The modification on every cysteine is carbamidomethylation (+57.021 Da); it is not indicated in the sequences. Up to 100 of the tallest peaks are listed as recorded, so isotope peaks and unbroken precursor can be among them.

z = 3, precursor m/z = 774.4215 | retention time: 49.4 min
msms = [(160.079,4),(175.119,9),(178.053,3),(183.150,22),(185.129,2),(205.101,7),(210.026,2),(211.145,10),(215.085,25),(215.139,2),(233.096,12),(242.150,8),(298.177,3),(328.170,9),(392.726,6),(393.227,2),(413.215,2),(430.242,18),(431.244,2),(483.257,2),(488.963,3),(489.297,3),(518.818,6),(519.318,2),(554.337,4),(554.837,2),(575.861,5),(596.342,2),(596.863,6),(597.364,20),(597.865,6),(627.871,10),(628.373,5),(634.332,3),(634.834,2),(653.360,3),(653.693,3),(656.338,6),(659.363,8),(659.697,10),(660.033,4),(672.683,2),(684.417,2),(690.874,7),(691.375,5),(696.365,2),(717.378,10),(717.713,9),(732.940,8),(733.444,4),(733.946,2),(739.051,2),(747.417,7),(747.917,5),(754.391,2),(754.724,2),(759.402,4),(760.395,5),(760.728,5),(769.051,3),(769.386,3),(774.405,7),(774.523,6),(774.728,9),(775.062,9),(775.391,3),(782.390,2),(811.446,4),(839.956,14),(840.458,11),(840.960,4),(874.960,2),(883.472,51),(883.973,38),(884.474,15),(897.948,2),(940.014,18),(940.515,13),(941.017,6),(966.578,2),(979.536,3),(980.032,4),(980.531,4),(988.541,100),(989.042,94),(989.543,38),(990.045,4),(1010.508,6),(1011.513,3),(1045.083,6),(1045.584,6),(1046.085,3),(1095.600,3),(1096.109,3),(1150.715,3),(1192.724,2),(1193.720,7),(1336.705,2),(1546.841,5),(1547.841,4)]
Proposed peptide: MTIPLSGQIITRPAWPEPSAR, probability 0.99
Modified residues: none
Formula: C104H169N29O29S
Share of listed intensity explained: 74%
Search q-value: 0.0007
Protein match: Putative Nitrite oxidoreductase, membrane subunit (NITINOP_3297, A0A0S4KY24)
Organism: Candidatus Nitrospira
Observed mass: 2320.243 Da
Residues the ladder does not order: T11-R12, P13-W15, P16-E17, P18-A20
Peak assignments: 175.12 y1, 430.24 y4, 656.34 y6, 1010.51 y9, 634.33 y11++, 690.87 y12++, 747.42 y13++, 811.45 y14++, 839.96 y15++, 883.47 y16++, 940.01 y17++, 988.54 y18++, 659.36 y18+++, 1045.08 y19++, 1095.60 y20++, 233.10 b2, 413.22 y4-NH3, 874.96 y16-NH3++, 979.54 y18-H2O++, 980.03 y18-NH3++, 215.09 b2-H2O, 328.17 b3-H2O, 205.10 a2, 183.15 int. IP-CO, 211.15 int. IP, 215.14 int. TI, 242.15 int. QI, 298.18 int. PLS, 483.26 int. PLSGQ, 596.34 int. PLSGQI, 431.24 y4 isotope, 634.83 y11++ isotope, 659.70 y18+++ isotope, 660.03 y18+++ 2nd isotope, 691.38 y12++ isotope, 747.92 y13++ isotope, 840.46 y15++ isotope, 840.96 y15++ 2nd isotope, 883.97 y16++ isotope, 884.47 y16++ 2nd isotope, 940.52 y17++ isotope, 941.02 y17++ 2nd isotope, 980.53 y18-NH3++ isotope, 989.04 y18++ isotope, 989.54 y18++ 2nd isotope, 990.05 y18++ 3rd isotope, 1011.51 y9 isotope, 1045.58 y19++ isotope, 1046.09 y19++ 2nd isotope, 1096.11 y20++ isotope

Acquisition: This one is from Candidatus Nitrospira inopinata. The sample was digested using trypsin. The instrument was Q Exactive HF, and the fragmentation method was HCD.